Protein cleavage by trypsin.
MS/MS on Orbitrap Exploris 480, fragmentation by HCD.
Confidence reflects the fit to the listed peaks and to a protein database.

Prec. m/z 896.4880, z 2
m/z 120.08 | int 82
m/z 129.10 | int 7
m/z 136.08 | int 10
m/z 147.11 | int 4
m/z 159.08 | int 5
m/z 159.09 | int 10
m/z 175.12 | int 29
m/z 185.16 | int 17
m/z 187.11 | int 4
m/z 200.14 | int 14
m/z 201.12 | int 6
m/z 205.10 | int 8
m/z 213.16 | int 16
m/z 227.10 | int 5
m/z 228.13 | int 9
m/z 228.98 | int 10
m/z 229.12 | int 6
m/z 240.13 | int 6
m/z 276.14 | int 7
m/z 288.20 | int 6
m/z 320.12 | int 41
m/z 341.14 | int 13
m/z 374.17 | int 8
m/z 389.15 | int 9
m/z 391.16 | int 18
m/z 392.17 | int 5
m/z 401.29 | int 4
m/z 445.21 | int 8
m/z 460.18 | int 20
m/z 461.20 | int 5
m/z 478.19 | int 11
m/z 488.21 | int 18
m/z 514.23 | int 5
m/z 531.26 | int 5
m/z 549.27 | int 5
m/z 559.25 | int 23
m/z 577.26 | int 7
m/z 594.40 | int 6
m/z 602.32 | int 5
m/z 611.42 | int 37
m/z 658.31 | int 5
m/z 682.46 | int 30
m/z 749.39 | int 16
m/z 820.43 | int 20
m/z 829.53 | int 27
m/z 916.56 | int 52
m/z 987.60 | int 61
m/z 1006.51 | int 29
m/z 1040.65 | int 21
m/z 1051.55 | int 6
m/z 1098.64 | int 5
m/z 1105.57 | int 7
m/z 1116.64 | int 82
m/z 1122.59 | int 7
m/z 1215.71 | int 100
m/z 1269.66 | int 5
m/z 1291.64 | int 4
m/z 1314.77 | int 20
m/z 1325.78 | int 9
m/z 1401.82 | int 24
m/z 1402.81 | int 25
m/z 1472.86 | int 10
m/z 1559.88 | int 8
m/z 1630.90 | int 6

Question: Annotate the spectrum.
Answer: y1 (175.12); y2 (288.20); y3 (401.29); y5 (611.42); y6 (682.46); y7 (829.53); y8 (916.56); y9 (987.60); y10 (1116.64); y11 (1215.71); y12 (1314.77); y13 (1401.82); y14 (1472.86); b3 (320.12); b4 (391.16); b5 (478.19); b6 (577.26); y5-NH3 (594.40); y10-H2O (1098.64); b5-H2O (460.18); b6-H2O (559.25); b7-H2O (658.31); a6 (549.27); internal AS (159.08); internal SV (187.11); internal VE-CO (201.12); internal GF (205.10); internal VE (229.12); internal GFA (276.14); Imm-F (120.08); y13+i (1402.81)

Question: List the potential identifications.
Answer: N[Deamidated]GFASVVEASFAPILIR, secure, 98%